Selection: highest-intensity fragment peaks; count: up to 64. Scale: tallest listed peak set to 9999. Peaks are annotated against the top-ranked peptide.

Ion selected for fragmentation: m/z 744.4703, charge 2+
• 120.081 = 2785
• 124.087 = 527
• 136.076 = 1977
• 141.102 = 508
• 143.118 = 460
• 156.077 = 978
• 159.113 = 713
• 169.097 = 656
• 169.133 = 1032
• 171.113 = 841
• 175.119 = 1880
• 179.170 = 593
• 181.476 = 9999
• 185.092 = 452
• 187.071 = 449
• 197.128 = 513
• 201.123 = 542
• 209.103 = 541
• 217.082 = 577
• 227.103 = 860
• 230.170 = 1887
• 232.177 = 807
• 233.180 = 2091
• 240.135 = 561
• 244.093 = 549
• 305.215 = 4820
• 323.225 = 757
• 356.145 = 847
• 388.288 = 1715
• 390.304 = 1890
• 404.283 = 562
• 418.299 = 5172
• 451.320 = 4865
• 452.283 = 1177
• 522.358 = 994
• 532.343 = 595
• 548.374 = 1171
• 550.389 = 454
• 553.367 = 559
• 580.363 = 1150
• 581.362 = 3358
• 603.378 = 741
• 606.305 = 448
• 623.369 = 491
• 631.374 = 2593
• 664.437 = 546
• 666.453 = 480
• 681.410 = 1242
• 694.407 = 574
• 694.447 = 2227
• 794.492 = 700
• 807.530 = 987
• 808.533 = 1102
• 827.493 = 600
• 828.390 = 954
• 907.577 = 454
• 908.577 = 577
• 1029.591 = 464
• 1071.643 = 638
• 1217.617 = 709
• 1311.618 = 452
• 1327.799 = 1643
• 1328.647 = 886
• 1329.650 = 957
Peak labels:
mz,ion
136.076,Y immonium
305.215,whole tag
390.304,a1
418.299,b1
451.320,y1
553.367,a2
580.363,y2
581.362,b2
666.453,a3
681.410,y3
694.447,b3
794.492,y4
807.530,b4
907.577,y5
908.577,b5
Matches: {"(+304.21)-LYLLTEK(+304.21)": "99%"}
Modified residues: a TMTpro tag on the N-terminus and a TMTpro tag on K7; Formula: C58[13C]14H120N10[15N]4O18; Mass error: +0.3 ppm; Matched intensity: 37%; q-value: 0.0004; Precursor neutral mass: 1486.926 Da; Order taken from the database: none

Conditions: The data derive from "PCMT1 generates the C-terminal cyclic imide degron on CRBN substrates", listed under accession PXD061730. The study covers Homo sapiens and Mus musculus. The sample: run type: fraction series; material: hippocampus; tmt channels: wild type and Crbn knockout mice (4 each); fraction: 7. Proteolysis was carried out with trypsin. Instrument: Orbitrap Eclipse; fragmentation: HCD.